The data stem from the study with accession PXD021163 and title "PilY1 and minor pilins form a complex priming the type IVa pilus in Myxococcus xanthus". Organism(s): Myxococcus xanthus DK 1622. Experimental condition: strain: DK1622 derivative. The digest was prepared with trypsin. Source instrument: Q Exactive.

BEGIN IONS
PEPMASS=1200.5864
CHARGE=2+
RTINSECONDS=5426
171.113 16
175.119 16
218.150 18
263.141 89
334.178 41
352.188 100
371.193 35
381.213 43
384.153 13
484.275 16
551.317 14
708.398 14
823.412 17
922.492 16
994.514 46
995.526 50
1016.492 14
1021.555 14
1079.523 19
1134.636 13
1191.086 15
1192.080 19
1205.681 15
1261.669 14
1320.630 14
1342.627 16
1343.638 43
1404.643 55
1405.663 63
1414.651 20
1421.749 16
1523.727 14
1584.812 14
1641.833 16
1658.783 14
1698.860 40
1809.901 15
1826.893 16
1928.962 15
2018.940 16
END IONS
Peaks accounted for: 708.398 is y(6), 823.412 is y(7) +D, 922.492 is y(8) +V, 1021.555 is y(9) +V, 1134.636 is y(10) +I, 1205.681 is y(11) +A, 1421.749 is y(13) +SE, 1584.812 is y(14) +Y, 1641.833 is y(15) +G, 1698.860 is y(16) +G, 1826.893 is y(17) +Q, 1809.901 is y(17)-NH3, 384.153 is b(4)-H2O, 1192.080 is precursor-NH3++
Top hit: DGQTATQGGYSEAIVVDEAFTLK
ID confidence: 99%
Could also be: none found
Formula: C104H162N26O39 | Mass error: +3.7 ppm | Bonds covered: 11 of 22 | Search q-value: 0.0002 | Protein's organism: Myxococcus xanthus | Residues the ladder does not order: D1-T6, S11-E12, E18-K23